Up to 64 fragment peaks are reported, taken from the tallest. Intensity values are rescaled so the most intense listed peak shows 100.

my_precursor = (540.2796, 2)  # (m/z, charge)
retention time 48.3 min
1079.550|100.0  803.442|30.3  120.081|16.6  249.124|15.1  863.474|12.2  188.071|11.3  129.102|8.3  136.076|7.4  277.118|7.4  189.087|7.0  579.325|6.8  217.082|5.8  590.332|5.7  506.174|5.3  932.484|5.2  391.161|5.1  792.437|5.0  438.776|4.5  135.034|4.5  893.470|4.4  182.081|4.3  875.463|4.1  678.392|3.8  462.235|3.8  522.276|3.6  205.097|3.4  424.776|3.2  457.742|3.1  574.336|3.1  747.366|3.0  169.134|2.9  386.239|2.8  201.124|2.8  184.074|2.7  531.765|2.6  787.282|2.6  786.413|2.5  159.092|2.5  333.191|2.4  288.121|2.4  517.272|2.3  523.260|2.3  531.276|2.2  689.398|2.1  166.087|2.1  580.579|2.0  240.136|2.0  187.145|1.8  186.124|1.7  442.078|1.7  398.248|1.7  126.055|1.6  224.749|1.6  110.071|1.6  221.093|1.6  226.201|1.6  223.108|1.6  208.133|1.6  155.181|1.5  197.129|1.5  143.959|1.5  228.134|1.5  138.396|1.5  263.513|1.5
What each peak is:
120.08 → imm(F)
159.09 → imm(W)
205.10 → y1
249.12 → a2
277.12 → b2
333.19 → y2
386.24 → internal KEK
391.16 → b3
457.74 → y7-H2O(2+)
462.24 → y3
531.28 → precursor-H2O(2+)
531.77 → precursor-NH3(2+)
590.33 → y4
689.40 → y5
747.37 → b6
786.41 → y6-NH3
803.44 → y6
875.46 → b7
932.48 → y7
1079.55 → precursor
Sequences that fit:
1) FENVKEKW [very high]
Modifications: none
Chemical formula: C51H74N12O14
Precursor mass error: -0.1 ppm
Intensity explained: 59%
Cleavages seen: 7 of 7
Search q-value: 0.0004
Species: Homo sapiens
Order taken from the database: none

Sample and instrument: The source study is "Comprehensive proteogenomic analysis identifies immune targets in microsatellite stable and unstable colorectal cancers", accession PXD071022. Organism of origin: Homo sapiens. Sample conditions: material: primary tumor tissue (colon); clinical group: colorectal signet ring cell carcinoma; extract: HLA class I peptides (W6/32 immunoprecipitation). Digestion: none; peptides measured without protease treatment. The mass spectrometer was Orbitrap Ascend.